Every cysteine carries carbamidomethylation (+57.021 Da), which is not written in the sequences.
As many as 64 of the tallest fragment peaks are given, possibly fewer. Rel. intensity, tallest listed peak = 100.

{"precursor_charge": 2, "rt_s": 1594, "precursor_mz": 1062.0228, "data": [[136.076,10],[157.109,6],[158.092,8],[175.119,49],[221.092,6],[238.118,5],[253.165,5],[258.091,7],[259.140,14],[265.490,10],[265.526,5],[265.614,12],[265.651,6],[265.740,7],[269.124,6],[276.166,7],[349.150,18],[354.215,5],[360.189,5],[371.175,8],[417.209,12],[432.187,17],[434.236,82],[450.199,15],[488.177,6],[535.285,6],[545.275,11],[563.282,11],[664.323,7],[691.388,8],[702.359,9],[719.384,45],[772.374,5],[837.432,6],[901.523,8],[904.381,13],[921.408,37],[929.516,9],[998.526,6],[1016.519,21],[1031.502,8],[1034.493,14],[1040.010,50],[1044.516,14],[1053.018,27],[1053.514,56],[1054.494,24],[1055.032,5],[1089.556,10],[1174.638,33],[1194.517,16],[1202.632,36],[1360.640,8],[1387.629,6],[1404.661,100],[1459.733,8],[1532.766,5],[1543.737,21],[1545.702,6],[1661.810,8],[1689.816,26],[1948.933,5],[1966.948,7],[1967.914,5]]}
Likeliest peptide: YGQTIRPICLPCTEGTTR
P(correct): 99%
Mods: only the fixed ones
Chemical formula: C89H147N27O29S2
Order not fixed by the main ion series: Y1-G2, P7-I8, P11-C12, T13-E14, G15-T16
Fragment assignments:
m/z 136.08: immonium Y
m/z 157.11: y_1-H2O
m/z 158.09: y_1-NH3
m/z 175.12: y_1
m/z 221.09: b_2
m/z 258.09: int PC
m/z 259.14: y_2-NH3
m/z 276.17: y_2
m/z 349.15: b_3
m/z 360.19: y_3-NH3
m/z 371.18: int PIC
m/z 417.21: y_4-NH3
m/z 432.19: b_4-H2O
m/z 434.24: y_4
m/z 450.20: b_4
m/z 488.18: int PCTE
m/z 535.29: a_5
m/z 545.28: b_9^2
m/z 563.28: b_5
m/z 664.32: y_6
m/z 691.39: a_6
m/z 702.36: b_6-NH3
m/z 719.38: b_6
m/z 772.37: b_13-NH3^2
m/z 837.43: y_14^2
m/z 901.52: a_8
m/z 904.38: y_8-NH3
m/z 921.41: y_8
m/z 929.52: b_8
m/z 1034.49: y_9
m/z 1053.02: prec-H2O^2
m/z 1053.51: prec-NH3^2
m/z 1089.56: b_9
m/z 1174.64: a_10
m/z 1194.52: y_10
m/z 1202.63: b_10
m/z 1387.63: y_12-NH3
m/z 1404.66: y_12
m/z 1459.73: b_12
m/z 1543.74: b_13-NH3
m/z 1661.81: a_14
m/z 1689.82: b_14
m/z 1948.93: b_17

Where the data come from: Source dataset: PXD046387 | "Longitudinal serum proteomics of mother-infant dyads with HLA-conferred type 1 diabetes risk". This sample is of Homo sapiens origin. Experimental condition: material: serum; clinical group: HLA-conferred type 1 diabetes risk; time: time of delivery. Digestion: trypsin. The fragmentation method was HCD, and the measurements were made on Q Exactive HF.